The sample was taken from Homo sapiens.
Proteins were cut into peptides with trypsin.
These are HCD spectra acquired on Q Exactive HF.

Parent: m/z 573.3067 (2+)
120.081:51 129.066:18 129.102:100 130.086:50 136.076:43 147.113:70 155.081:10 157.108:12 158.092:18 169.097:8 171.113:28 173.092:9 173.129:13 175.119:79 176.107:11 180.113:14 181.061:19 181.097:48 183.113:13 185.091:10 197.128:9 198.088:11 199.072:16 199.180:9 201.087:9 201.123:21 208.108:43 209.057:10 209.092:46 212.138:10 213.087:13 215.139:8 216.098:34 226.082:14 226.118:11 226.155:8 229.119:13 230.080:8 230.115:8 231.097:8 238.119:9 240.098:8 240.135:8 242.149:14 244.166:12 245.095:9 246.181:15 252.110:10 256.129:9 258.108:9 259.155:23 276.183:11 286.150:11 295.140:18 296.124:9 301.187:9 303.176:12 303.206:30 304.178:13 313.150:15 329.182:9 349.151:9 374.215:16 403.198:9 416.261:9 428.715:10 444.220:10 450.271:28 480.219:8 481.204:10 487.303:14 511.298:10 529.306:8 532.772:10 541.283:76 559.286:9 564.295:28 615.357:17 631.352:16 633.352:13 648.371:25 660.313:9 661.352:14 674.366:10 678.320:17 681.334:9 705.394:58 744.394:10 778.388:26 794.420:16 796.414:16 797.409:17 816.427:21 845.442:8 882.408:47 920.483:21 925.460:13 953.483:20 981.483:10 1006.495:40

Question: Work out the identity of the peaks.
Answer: y_1 +K 147.113 | y_2 +V 246.181 | y_3 +G 303.206 | y_4 +F 450.271 | y_6 +PT 648.371 | y_7 +G 705.394 | y_9 +SQ 920.483 | b_2 +QP 226.118 | b_3 +S 313.150 | y_1-H2O 129.102 | y_1-NH3 130.086 | y_8-NH3 816.427 | b_2-H2O 208.108 | b_2-NH3 209.092 | b_3-H2O 295.140 | b_3-NH3 296.124 | b_5-H2O 480.219 | b_5-NH3 481.204 | b_7-H2O 678.320 | b_9-H2O 882.408 | b_10-H2O 981.483 | parent-H2O++ 564.295 | internal GPT-H2O 238.119 | internal GPT 256.129 | internal GPTF 403.198 | immonium F 120.081

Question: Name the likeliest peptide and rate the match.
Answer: QPSQGPTFGVK (near certain)

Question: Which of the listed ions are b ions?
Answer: b2 and b3.

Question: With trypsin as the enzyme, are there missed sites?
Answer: There are none.